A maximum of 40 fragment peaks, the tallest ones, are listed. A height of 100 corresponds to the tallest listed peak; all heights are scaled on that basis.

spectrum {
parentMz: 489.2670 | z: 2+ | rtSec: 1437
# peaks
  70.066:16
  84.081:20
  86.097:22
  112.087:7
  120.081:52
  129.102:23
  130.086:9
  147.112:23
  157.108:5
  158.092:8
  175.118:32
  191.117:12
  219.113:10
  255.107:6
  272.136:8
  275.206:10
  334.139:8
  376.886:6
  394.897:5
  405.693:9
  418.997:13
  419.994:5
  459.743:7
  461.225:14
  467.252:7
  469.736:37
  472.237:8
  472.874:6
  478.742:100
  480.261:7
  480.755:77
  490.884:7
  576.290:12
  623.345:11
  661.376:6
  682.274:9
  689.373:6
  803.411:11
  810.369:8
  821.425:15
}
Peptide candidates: {"RGFTNINR": "99%"}
Formula: C41H68N16O12
Calculated mass: 976.5203 Da
Matched intensity: 41%
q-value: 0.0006
Protein match: Large ribosomal subunit protein uL15 (rplO, A0ABN3ZFF4)
Taxon: Bacillus atrophaeus
Neutral mass: 976.519 Da
Ions assigned: 86.097 [imm L/I], 112.087 [imm R-NH3], 120.081 [imm F], 157.108 [y1-H2O], 158.092 [y1-NH3], 175.118 [y1], 272.136 [y2-NH3], 480.261 [precursor-H2O^2+], 480.755 [precursor-NH3^2+], 576.290 [b5], 661.376 [a6], 689.373 [b6], 803.411 [b7], 821.425 [y7]

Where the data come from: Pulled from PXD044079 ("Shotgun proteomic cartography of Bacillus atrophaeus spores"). The sample material stems from Bacillus atrophaeus ATCC 9372. Recorded for this sample: strain: ATCC 9372; material: spores; extract: SDS-PAGE single band, trypsin digest. The peptides result from digestion with trypsin. The spectra were recorded on Q Exactive HF.